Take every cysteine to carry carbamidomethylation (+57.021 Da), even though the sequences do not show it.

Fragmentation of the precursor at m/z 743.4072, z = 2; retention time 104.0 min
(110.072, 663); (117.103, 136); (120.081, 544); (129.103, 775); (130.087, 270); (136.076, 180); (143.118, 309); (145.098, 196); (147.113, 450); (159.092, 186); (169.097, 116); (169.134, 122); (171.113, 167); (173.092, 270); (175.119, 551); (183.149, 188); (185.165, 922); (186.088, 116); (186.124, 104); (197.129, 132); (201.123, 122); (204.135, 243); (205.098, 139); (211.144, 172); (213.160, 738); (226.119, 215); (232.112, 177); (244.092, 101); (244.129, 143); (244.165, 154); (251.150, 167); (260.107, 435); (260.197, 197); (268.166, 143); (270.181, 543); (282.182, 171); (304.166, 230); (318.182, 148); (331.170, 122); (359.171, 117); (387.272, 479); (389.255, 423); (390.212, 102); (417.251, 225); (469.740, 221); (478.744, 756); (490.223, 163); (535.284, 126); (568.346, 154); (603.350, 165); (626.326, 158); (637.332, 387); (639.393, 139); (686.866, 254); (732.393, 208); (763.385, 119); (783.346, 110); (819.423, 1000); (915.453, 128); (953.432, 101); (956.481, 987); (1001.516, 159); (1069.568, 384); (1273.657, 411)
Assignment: IVGFLHSETDLVR (confidence 99%)
PTMs: none | Molecular formula: C67H108N18O20 | Precursor error: +0.8 ppm | Share of listed intensity explained: 59% | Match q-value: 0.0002 | Protein's organism: Caenorhabditis elegans | Observed mass: 1484.800 Da | Order taken from the database: T9-D10, L11-V12
Matched peaks: immonium H 110.072, immonium F 120.081, y1+ 175.119, a2+ 185.165, int(GF) 205.098, b2+ 213.160, int(LH) 251.150, b3+ 270.181, int(VGF) 304.166, int(GFL) 318.182, y3+ 387.272, a4+ 389.255, b4+ 417.251, y8-H2O++ 469.740, y8++ 478.744, y9++ 535.284, y5+ 603.350, y11++ 637.332, y12++ 686.866, y6+ 732.393, y7+ 819.423, y8+ 956.481, y9+ 1069.568, y11+ 1273.657

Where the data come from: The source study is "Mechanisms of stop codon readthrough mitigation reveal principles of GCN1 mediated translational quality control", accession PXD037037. The study covers Caenorhabditis elegans and Homo sapiens. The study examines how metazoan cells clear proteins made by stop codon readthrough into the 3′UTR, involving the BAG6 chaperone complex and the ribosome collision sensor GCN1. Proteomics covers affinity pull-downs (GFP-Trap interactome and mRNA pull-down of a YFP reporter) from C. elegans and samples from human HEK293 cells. Proteins were proteolysed with trypsin. The instrument was Q Exactive HF, and the fragmentation method was HCD.